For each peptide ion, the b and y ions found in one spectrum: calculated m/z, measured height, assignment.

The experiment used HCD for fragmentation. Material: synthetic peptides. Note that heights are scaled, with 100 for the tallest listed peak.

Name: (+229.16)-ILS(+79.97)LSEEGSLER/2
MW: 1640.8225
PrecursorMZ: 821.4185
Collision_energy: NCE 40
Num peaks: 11
175.119 77 y1
304.162 6 y2
343.254 100 b1
417.246 5 y3
456.338 30 b2
504.278 6 y4
561.299 38 y5
690.342 23 y6
819.384 5 y7
906.416 12 y8
1019.500 13 y9

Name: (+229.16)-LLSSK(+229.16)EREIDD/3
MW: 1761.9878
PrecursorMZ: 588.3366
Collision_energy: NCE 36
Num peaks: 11
134.045 18 y1
249.072 35 y2
343.254 53 b1
456.338 29 b2
494.334 65 b5++
543.370 6 b3
558.855 100 b6++
647.299 24 y5
654.336 29 y9++
701.427 12 b8++
710.878 65 y10++

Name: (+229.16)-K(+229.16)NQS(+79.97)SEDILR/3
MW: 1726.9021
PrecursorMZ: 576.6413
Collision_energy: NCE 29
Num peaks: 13
175.119 82 y1
288.203 7 y2
294.218 13 b1++
351.239 19 b2++
401.287 100 y3
415.268 18 b3++
516.314 14 y4
587.428 4 b1
645.357 5 y5
664.318 75 b7++
720.860 29 b8++
732.389 29 y6
777.402 15 b9++

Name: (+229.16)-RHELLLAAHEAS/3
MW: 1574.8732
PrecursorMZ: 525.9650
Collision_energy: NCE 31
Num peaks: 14
106.050 3 y1
177.087 2 y2
306.130 2 y3
326.690 3 b3++
383.232 2 b4++
439.774 3 b5++
443.188 2 y4
496.316 6 b6++
531.835 25 b7++
567.353 100 b8++
585.263 1 y6
635.883 17 b9++
700.404 2 b10++
1133.699 4 b8

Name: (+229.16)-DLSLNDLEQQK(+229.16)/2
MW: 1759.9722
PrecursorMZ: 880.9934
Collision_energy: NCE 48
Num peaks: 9
345.197 100 b1
376.276 12 y1
458.281 20 b2
504.334 4 y2
545.313 22 b3
632.393 2 y3
658.397 4 b4
772.440 3 b5
887.467 10 b6

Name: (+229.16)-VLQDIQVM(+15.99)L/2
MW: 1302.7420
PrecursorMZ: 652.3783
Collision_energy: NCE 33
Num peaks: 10
132.102 3 y1
279.137 66 y2
329.239 10 b1
378.206 18 y3
442.323 9 b2
570.381 15 b3
685.408 100 b4
798.492 53 b5
926.551 95 b6
1025.619 31 b7

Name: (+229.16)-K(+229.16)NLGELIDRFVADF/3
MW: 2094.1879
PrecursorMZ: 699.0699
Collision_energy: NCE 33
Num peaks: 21
166.086 33 y1
281.113 33 y2
294.218 24 b1++
351.239 43 b2++
352.150 5 y3
407.781 62 b3++
436.292 33 b4++
500.813 100 b5++
557.355 62 b6++
587.428 5 b1
613.897 38 b7++
671.411 95 b8++
749.461 5 b9++
754.388 33 y6
869.415 10 y7
872.530 10 b11++
908.048 10 b12++
965.562 10 b13++
982.499 14 y8
1095.583 10 y9
1281.647 14 y11

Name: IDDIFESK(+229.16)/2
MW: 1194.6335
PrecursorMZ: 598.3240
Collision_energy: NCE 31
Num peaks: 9
229.118 15 b2
344.145 82 b3
376.276 22 y1
463.308 48 y2
592.350 55 y3
739.419 100 y4
852.503 3 y5
967.530 12 y6
1082.557 4 y7

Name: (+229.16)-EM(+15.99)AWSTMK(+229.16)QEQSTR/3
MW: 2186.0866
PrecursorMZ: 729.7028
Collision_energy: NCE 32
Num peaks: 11
175.119 75 y1
359.213 50 b1
491.257 75 y4
618.832 50 y8++
669.356 25 y9++
712.872 25 y10++
805.912 50 y11++
841.430 100 y12++
848.926 50 b10++
914.948 25 y13++
1006.995 50 b13++

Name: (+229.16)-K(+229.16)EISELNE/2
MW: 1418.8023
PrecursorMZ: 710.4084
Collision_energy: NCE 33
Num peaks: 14
148.060 3 y1
262.103 21 y2
375.187 3 y3
458.797 14 b4++
523.318 100 b5++
579.860 77 b6++
587.428 5 b1
636.882 86 b7++
716.471 6 b2
829.555 7 b3
916.587 5 b4
1045.629 18 b5
1158.714 9 b6
1272.756 2 b7